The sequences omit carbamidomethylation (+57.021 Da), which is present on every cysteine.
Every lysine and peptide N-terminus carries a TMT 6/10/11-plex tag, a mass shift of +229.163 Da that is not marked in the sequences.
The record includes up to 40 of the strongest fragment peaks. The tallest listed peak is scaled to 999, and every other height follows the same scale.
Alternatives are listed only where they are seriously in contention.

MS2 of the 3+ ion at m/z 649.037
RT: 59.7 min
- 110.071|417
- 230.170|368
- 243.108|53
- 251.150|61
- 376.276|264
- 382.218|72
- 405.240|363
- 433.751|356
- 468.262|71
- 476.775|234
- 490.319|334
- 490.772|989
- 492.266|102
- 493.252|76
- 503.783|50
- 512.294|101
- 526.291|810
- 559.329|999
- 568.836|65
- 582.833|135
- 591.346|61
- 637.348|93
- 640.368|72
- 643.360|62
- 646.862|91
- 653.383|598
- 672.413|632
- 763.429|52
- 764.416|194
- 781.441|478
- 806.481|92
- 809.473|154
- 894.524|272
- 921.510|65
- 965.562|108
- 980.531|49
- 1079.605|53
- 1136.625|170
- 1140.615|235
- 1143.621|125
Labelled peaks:
| m/z | ion |
|---|---|
| 376.28 | y(1) +K |
| 490.32 | y(2) +N |
| 653.38 | y(3) +Y |
| 781.44 | y(4) +Q |
| 894.52 | y(5) +L |
| 965.56 | y(6) +A |
| 1079.61 | y(7) +N |
| 1136.63 | y(8) +G |
| 637.35 | y(9)++ +H |
| 559.33 | b(3) +LTD |
| 672.41 | b(4) +I |
| 809.47 | b(5) +H |
| 405.24 | b(5)++ |
| 433.75 | b(6)++ +G |
| 980.53 | b(7) +N |
| 490.77 | b(7)++ |
| 526.29 | b(8)++ +A |
| 582.83 | b(9)++ +L |
| 646.86 | b(10)++ +Q |
| 763.43 | y(4)-H2O |
| 764.42 | y(4)-NH3 |
| 643.36 | prec-NH3+++ |
| 243.11 | int GNA |
| 251.15 | int IH |
| 110.07 | immonium H |
| 230.17 | intact tag |
Leading candidate: LTDIHGNALQYNK [very strong, 99%]
PTMs: only the fixed ones
Elemental formula: C81[13C]8H143N21[15N]2O25
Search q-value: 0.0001
Protein: 3'(2'),5'-bisphosphate nucleotidase 1 (BPNT1, M3XEI7)
Position in protein: 277-289
Measured neutral mass: 1944.089 Da
Residues the ladder does not order: L1-D3

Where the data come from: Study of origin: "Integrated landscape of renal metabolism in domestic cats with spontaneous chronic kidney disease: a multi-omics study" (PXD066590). The sample material stems from Felis catus. Experimental condition: material: kidney medulla. Enzymatic digestion was performed using trypsin. Tandem mass spectra were obtained on Orbitrap Fusion Lumos.